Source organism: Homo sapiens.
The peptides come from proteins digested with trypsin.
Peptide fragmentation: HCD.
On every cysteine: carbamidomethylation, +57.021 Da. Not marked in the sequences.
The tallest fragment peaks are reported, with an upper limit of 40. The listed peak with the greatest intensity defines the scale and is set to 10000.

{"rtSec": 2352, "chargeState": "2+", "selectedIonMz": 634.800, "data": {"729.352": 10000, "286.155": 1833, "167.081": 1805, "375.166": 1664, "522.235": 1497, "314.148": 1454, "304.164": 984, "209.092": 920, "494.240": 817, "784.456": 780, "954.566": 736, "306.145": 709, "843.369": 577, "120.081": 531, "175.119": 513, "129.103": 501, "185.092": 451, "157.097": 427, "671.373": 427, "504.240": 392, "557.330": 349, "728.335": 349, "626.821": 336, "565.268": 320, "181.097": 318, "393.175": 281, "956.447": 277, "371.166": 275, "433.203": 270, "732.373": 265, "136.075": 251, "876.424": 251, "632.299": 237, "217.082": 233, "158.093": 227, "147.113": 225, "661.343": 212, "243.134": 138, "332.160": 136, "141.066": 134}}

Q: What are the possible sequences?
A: (-17.03)-QPPSFPGAAEER (very strong, 99%)

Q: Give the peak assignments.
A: 729.35 y(7); 286.16 y(2)-H2O; 167.08 int(PS-H2O); 375.17 b(4)-H2O; 522.24 b(5)-H2O; 314.15 int(PSF-H2O); 304.16 y(2); 209.09 b(2); 306.15 b(3); 120.08 immonium F; 175.12 y(1); 185.09 int(PS); 157.10 int(PS-CO); 504.24 y(4); 181.10 a(2); 393.18 b(4); 433.20 y(3); 876.42 y(8); 632.30 y(6); 158.09 y(1)-NH3; 332.16 int(PSF)